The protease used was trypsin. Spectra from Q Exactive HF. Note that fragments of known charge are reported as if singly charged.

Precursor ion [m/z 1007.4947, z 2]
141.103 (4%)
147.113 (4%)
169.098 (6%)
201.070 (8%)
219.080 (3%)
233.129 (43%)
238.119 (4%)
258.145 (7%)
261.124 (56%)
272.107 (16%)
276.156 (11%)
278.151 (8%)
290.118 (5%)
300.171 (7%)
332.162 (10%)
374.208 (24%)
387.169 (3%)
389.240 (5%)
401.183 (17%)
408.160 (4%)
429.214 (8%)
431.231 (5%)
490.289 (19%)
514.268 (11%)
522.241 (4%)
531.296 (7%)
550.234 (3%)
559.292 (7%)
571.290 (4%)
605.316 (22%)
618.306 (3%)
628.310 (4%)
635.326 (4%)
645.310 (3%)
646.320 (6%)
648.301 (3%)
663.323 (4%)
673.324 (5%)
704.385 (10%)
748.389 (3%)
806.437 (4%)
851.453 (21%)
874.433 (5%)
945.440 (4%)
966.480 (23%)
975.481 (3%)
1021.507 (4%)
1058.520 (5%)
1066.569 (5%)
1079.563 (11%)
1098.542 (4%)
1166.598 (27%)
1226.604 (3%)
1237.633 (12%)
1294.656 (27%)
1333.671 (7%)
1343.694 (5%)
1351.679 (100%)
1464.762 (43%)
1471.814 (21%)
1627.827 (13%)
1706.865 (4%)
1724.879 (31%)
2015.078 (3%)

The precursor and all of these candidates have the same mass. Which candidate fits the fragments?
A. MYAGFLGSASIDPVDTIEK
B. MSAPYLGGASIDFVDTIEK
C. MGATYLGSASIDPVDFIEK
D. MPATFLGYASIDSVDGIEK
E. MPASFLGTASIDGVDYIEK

Choose B, MSAPYLGGASIDFVDTIEK. Looking at matched b and y ions, we get 7 for A, 21 for B, 3 for C, 5 for D and 5 for E.

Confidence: confident, 99%
Marked peaks: 1351.679 -> y13, 261.124 -> internal-PY, 1464.762 -> y14, 233.129 -> internal-PY-CO, 1724.879 -> y16, 1166.598 -> y10, 1294.656 -> y12, 374.208 -> internal-PYL, 966.480 -> y8, 605.316 -> y5, 851.453 -> y7, 490.289 -> y4, 272.107 -> b3-H2O, 1627.827 -> y15, 1237.633 -> y11, 276.156 -> y2, 1079.563 -> y9, 704.385 -> y6, 332.162 -> internal-APY, 201.070 -> b2-H2O, 258.145 -> y2-H2O, 559.292 -> internal-PYLGGA, 1333.671 -> y13-H2O, 169.098 -> internal-AP, 431.231 -> internal-PYLG, 389.240 -> y3, 290.118 -> b3, 522.241 -> a5, 147.113 -> y1, 635.326 -> a6, 1706.865 -> y16-H2O, 663.323 -> b6, 141.103 -> internal-AP-CO, 550.234 -> b5, 645.310 -> b6-H2O, 387.169 -> b4, 219.080 -> b2